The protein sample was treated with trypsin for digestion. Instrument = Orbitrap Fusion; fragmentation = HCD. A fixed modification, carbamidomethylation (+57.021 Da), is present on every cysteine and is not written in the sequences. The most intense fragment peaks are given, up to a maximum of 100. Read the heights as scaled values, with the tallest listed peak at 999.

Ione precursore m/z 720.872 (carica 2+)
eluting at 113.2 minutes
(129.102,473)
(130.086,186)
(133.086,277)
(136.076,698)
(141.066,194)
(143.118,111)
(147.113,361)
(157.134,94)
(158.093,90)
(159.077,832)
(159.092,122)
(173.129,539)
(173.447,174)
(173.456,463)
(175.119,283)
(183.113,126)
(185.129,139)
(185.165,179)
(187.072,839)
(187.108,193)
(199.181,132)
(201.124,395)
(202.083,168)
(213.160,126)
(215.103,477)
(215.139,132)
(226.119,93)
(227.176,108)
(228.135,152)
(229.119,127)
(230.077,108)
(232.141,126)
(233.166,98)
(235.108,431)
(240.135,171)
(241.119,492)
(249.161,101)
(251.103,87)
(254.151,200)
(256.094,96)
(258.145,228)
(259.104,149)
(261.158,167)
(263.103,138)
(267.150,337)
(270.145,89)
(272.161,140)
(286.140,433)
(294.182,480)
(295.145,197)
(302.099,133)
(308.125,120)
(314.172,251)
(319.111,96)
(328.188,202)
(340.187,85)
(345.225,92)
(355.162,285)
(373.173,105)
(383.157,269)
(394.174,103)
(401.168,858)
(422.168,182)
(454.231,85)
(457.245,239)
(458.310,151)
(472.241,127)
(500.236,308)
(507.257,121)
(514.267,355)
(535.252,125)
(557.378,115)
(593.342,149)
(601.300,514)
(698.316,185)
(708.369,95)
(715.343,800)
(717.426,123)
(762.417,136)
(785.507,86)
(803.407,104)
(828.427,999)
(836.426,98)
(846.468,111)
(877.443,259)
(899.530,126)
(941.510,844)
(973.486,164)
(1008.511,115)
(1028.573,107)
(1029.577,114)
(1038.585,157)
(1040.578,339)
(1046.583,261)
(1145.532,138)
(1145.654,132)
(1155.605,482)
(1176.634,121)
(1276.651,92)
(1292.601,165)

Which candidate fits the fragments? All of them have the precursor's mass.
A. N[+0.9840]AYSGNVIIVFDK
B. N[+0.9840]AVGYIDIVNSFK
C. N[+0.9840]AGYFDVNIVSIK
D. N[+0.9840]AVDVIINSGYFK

Selected: D, N[+0.9840]AVDVIINSGYFK. b and y ions matched: 2 for A, 5 for B, 2 for C and 14 for D.

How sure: 98%
Peak assignments: 129.102 y1-H2O | 130.086 y1-NH3 | 136.076 Imm-Y | 147.113 y1 | 159.077 a2 | 185.165 int. VI-CO | 187.072 b2 | 187.108 int. VD-CO | 199.181 int. II-CO | 202.083 int. NS | 213.160 int. VI | 215.103 int. VD | 227.176 int. II | 228.135 int. IN | 258.145 a3 | 259.104 int. NSG | 286.140 b3 | 294.182 y2 | 308.125 int. SGY | 314.172 int. VDV | 328.188 int. DVI | 373.173 a4 | 383.157 b4-H2O | 401.168 b4 | 422.168 int. NSGY | 457.245 y3 | 472.241 a5 | 500.236 b5 | 514.267 y4 | 601.300 y5 | 698.316 y6-NH3 | 715.343 y6 | 828.427 y7 | 941.510 y8 | 1040.578 y9 | 1155.605 y10